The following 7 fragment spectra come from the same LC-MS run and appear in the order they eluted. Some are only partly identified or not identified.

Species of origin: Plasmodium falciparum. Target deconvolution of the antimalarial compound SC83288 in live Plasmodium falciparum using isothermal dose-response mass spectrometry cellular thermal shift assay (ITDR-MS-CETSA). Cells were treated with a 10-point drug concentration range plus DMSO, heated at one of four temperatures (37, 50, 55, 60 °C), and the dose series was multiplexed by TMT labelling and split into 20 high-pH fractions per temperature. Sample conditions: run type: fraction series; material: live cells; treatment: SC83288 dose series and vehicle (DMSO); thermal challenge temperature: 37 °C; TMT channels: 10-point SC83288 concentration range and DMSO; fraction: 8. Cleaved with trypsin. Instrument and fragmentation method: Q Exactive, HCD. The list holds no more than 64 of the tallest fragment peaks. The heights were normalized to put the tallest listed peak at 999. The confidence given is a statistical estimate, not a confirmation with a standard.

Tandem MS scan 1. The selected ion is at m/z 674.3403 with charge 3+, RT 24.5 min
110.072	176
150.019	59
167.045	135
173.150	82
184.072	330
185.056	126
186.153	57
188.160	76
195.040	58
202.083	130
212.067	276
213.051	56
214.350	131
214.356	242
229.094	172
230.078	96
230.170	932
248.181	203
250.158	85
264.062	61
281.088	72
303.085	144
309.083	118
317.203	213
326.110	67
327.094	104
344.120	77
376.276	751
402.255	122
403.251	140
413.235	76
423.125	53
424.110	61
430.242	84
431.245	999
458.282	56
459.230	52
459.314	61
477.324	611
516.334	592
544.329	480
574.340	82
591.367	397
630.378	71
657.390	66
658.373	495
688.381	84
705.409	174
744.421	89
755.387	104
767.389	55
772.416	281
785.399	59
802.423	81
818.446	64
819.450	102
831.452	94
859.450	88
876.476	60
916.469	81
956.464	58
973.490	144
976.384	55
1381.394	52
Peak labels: y1 +K[TMT6plex] = 376.276, y2 +T = 477.324, y3 +N = 591.367, y4 +N = 705.409, y5 +N = 819.450, b1 +[TMT6plex]-S = 317.203, b2 +N = 431.245, b3 +I = 544.329, b4 +N = 658.373, b5 +N = 772.416, b6 +S = 859.450, b7 +N = 973.490, y2-H2O = 459.314, y3-NH3 = 574.340, y4-NH3 = 688.381, y5-NH3 = 802.423, y6-NH3 = 916.469, b2-H2O = 413.235, b5-NH3 = 755.387, b7-NH3 = 956.464, a2 = 403.251, a3 = 516.334, a4 = 630.378, a5 = 744.421, a6 = 831.452, int. NS-H2O = 184.072, int. NS = 202.083, int. NN = 229.094, int. NN[Deamidated] = 230.078, int. NN[Deamidated]N = 344.120, whole tag = 230.170
Peptide: [TMT6plex]-SNINNSNN[Deamidated]NNNNTK[TMT6plex] (confidence 0.50); else [TMT6plex]-SNINNSNNN[Deamidated]NNNTK[TMT6plex] (confidence 0.20); else [TMT6plex]-SNINNSN[Deamidated]NNNNNTK[TMT6plex] (confidence 0.15)

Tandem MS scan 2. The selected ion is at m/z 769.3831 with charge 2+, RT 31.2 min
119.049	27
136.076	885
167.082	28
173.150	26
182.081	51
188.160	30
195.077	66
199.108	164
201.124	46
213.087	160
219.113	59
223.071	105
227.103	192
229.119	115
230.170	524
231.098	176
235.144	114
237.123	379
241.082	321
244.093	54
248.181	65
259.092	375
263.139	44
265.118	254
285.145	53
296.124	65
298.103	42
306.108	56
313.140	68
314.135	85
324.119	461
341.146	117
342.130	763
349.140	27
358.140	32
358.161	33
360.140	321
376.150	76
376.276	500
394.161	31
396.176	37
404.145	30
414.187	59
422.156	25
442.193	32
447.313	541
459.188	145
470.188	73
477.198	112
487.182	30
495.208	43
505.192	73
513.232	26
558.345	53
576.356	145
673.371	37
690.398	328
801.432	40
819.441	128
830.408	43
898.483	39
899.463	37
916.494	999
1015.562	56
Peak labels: y1 +K[TMT6plex] = 376.276, y2 +A = 447.313, y3 +E = 576.356, y4 +N = 690.398, y5 +E = 819.441, y6 +P = 916.494, y7 +V = 1015.562, b2 +EE = 259.092, b3 +T = 360.140, y3-H2O = 558.345, y4-NH3 = 673.371, y5-H2O = 801.432, y6-H2O = 898.483, y6-NH3 = 899.463, b2-H2O = 241.082, b3-H2O = 342.130, b4-H2O = 505.192, a2 = 231.098, int. PE-CO = 199.108, int. PE = 227.103, int. YV-CO = 235.144, int. TY-CO = 237.123, int. EN = 244.093, int. YV = 263.139, int. TY = 265.118, int. PEN = 341.146, int. ETY-H2O = 376.150, int. ETY = 394.161, int. PENE = 470.188, imm(Y) = 136.076, whole tag = 230.170
Peptide: EETYVPENEAK[TMT6plex] (confidence 0.99)

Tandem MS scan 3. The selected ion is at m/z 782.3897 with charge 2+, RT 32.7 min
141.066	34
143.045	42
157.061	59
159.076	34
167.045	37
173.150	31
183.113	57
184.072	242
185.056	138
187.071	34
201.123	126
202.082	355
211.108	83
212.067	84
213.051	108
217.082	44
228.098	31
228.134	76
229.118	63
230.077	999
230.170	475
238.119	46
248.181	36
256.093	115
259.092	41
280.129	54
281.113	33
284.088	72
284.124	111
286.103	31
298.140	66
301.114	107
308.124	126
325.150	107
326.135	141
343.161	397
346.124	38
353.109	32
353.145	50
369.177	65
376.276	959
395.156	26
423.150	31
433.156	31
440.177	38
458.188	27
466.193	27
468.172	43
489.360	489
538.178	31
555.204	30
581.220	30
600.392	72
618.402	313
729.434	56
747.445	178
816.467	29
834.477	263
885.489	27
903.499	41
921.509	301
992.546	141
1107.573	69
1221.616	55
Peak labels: y1 +K[TMT6plex] = 376.276, y2 +I = 489.360, y3 +E = 618.402, y4 +E = 747.445, y5 +S = 834.477, y6 +S = 921.509, y7 +A = 992.546, y8 +D = 1107.573, y9 +N = 1221.616, b2 +ND = 230.077, b3 +L = 343.161, y3-H2O = 600.392, y4-H2O = 729.434, y5-H2O = 816.467, y6-H2O = 903.499, b2-H2O = 212.067, b2-NH3 = 213.051, b3-H2O = 325.150, b3-NH3 = 326.135, b4-NH3 = 440.177, b5-NH3 = 555.204, a2 = 202.082, int. AS-H2O = 141.066, int. AS = 159.076, int. DA = 187.071, int. DL-CO = 201.123, int. SE = 217.082, int. LN = 228.134, int. DL = 229.118, int. EE = 259.092, int. NDA = 301.114, int. SEE = 346.124, int. SSEE = 433.156, int. DLND = 458.188, whole tag = 230.170
Peptide: NDLNDASSEEIK[TMT6plex] (confidence 0.99)

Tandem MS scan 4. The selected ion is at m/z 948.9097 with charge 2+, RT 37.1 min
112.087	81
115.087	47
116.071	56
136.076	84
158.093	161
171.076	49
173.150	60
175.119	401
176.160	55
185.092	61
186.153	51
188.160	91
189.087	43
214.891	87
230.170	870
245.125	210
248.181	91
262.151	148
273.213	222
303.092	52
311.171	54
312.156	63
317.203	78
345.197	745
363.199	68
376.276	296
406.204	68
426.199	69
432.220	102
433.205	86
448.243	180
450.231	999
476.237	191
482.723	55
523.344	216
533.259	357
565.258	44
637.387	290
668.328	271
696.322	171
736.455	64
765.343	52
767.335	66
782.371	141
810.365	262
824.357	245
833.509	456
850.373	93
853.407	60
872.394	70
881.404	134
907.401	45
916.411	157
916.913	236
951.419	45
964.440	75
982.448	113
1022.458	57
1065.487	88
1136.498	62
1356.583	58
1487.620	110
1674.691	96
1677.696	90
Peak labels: y1 +R = 175.119, y2 +S = 262.151, y3 +T = 363.199, y4 +S = 450.231, y5 +D = 565.258, y7 +MA = 767.335, b1 +[TMT6plex]-D = 345.197, b2 +M = 476.237, b3 +G = 533.259, b4 +Y = 696.322, b5 +N = 810.365, b6 +A = 881.404, b7 +T = 982.448, y1-NH3 = 158.093, y2-NH3 = 245.125, y4-H2O = 432.220, y4-NH3 = 433.205, y8-CH4SO = 850.373, y9-CH4SO = 951.419, y10-CH4SO = 1022.458, y11-CH4SO = 1136.498, y13-CH4SO = 1356.583, y14-CH4SO = 1487.620, b7-H2O = 964.440, b8-CH4SO = 1065.487, a1 = 317.203, a2 = 448.243, a4 = 668.328, a5 = 782.371, a6 = 853.407, precursor-CH4SO++ = 916.411, int. ST-H2O = 171.076, int. ST = 189.087, imm(R-NH3) = 112.087, imm(Y) = 136.076, whole tag = 230.170, precursor-CH4SO++ isotope = 916.913
Peptide: [TMT6plex]-DMGYNATM[Oxidation]MADSTSR selected as M+1 (confidence 0.90); else [TMT6plex]-DMGYNATMM[Oxidation]ADSTSR selected as M+1 (confidence 0.05)
Too few site-determining ions to place the modification firmly.

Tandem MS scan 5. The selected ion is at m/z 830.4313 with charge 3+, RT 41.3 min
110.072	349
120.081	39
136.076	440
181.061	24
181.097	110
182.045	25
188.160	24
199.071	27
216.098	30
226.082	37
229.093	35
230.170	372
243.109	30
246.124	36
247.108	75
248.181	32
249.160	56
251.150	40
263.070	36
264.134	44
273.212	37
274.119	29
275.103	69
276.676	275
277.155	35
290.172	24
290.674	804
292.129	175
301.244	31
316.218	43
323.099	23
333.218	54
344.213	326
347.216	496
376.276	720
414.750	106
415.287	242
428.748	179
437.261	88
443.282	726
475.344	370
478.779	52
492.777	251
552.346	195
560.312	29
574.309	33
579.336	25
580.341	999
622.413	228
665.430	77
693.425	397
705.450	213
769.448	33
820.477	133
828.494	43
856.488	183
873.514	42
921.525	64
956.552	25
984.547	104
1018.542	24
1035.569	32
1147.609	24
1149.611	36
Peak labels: y1 +K[TMT6plex] = 376.276, y2 +V = 475.344, y3 +F = 622.413, y4 +M[Oxidation] = 769.448, b1 +[TMT6plex]-N = 344.213, b2 +V = 443.282, b3 +H = 580.341, b3++ = 290.674, b4 +L = 693.425, b4++ = 347.216, b5 +Y = 856.488, b5++ = 428.748, b6 +Q = 984.547, b6++ = 492.777, b7 +Y = 1147.609, b7++ = 574.309, y4-CH4SO = 705.450, y5-CH4SO = 820.477, y6-CH4SO = 921.525, y7-CH4SO = 1035.569, y8-CH4SO = 1149.611, a1 = 316.218, a2 = 415.287, a3 = 552.346, a4 = 665.430, a5 = 828.494, a6 = 956.552, int. NT = 216.098, int. NN = 229.093, int. QN = 243.109, int. LY-CO = 249.160, int. HL = 251.150, int. DM[Oxidation] = 263.070, int. YQ-CO = 264.134, int. LY = 277.155, int. YQ = 292.129, imm(H) = 110.072, imm(F) = 120.081, imm(Y) = 136.076, whole tag = 230.170
Peptide: [TMT6plex]-NVHLYQYQNNTDM[Oxidation]FVK[TMT6plex] selected as M+1 (confidence 0.98)

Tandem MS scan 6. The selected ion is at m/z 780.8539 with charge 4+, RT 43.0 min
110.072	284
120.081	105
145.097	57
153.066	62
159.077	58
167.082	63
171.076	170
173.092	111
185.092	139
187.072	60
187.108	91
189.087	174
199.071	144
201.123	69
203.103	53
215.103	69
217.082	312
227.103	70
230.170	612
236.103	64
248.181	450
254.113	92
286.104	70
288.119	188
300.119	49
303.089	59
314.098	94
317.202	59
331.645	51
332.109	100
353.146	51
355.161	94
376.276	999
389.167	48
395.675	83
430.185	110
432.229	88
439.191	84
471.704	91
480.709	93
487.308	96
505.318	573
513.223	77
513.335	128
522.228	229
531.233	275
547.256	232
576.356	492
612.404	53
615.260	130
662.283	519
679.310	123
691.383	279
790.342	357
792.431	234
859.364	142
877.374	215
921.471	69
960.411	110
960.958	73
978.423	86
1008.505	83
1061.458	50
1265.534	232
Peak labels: y1 +K[TMT6plex] = 376.276, y2 +E = 505.318, y3 +A = 576.356, y4 +D = 691.383, y5 +T = 792.431, y6 +E = 921.471, y7 +S = 1008.505, b1 +[TMT6plex]-S = 317.202, b2 +D = 432.229, b3 +D = 547.256, b4 +D = 662.283, b5 +Q = 790.342, b6 +S = 877.374, b7 +T = 978.423, b10 +TAD = 1265.534, y2-H2O = 487.308, b6-H2O = 859.364, b7-H2O = 960.411, b8-H2O = 1061.458, int. TA-CO = 145.097, int. AD-CO = 159.077, int. ST-H2O = 171.076, int. TA = 173.092, int. TT-H2O = 185.092, int. AD = 187.072, int. DV-CO = 187.108, int. ST = 189.087, int. TD-H2O = 199.071, int. LS = 201.123, int. TT = 203.103, int. DV = 215.103, int. TD = 217.082, int. TAD = 288.119, int. DTD-H2O = 314.098, int. DTD = 332.109, int. TTAD = 389.167, whole tag = 230.170
Peptide: [TMT6plex]-SDDDQSTTADVLSTDTDDSETDAEK[TMT6plex] selected as M+1 (confidence 0.99)

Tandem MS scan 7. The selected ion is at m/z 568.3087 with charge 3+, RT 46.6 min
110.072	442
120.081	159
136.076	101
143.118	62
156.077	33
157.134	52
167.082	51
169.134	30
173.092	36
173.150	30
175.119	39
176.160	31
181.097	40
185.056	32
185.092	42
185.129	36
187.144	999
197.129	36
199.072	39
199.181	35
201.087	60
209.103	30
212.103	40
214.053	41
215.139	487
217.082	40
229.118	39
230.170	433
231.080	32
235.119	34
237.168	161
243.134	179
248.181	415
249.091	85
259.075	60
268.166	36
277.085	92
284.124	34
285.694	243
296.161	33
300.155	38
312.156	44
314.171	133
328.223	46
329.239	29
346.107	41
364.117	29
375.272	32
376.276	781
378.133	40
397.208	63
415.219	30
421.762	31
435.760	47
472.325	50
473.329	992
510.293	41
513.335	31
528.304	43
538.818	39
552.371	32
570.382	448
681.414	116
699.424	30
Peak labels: y1 +K[TMT6plex] = 376.276, y2 +P = 473.329, y2++ = 237.168, y3 +P = 570.382, y3++ = 285.694, y4 +E = 699.424, b2 +TL = 215.139, b3 +I = 328.223, b5 +EA = 528.304, y3-H2O = 552.371, y4-H2O = 681.414, y5-NH3++ = 415.219, b2-H2O = 197.129, b5-H2O = 510.293, a2 = 187.144, int. AL-CO = 157.134, int. EA-CO = 173.092, int. AL = 185.129, int. DT-H2O = 199.072, int. EA = 201.087, int. DT = 217.082, int. LD = 229.118, int. TM[Oxidation]-H2O = 231.080, int. IE = 243.134, int. TM[Oxidation] = 249.091, int. M[Oxidation]E-H2O = 259.075, int. M[Oxidation]E = 277.085, int. IEA-H2O = 296.161, int. ALD = 300.155, int. IEA = 314.171, int. DTM[Oxidation]-H2O = 346.107, int. DTM[Oxidation] = 364.117, int. TM[Oxidation]E = 378.133, whole tag = 230.170
Peptide: TLIEALDTM[Oxidation]EPPK[TMT6plex] (confidence 0.99)